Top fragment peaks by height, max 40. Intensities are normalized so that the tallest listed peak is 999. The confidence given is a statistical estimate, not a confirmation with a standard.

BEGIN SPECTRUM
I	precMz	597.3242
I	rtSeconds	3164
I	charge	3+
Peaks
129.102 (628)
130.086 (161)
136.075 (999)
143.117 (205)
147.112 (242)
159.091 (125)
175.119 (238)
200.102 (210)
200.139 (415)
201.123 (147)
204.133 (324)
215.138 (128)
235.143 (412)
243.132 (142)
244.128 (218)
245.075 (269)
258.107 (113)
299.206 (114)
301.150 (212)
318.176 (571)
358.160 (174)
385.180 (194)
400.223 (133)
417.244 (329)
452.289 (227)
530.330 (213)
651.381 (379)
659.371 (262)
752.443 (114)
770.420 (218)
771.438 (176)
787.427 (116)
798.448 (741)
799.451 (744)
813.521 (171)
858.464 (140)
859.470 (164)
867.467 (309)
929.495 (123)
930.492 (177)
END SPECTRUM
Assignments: y1-H2O (129.102), y1-NH3 (130.086), Y immonium (136.075), y1 (147.112), a2 (235.143), y7 (813.521)
Match: YVDEILEDPTKINLK - 60% / anything else - 40%
Observed mass: 1788.951 Da

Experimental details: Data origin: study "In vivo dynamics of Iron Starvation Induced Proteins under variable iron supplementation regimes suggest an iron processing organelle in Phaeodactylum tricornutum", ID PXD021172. Organism: Phaeodactylum tricornutum. Recorded for this sample: material: cells. Protein cleavage by trypsin. Analysis was carried out on Q Exactive Plus.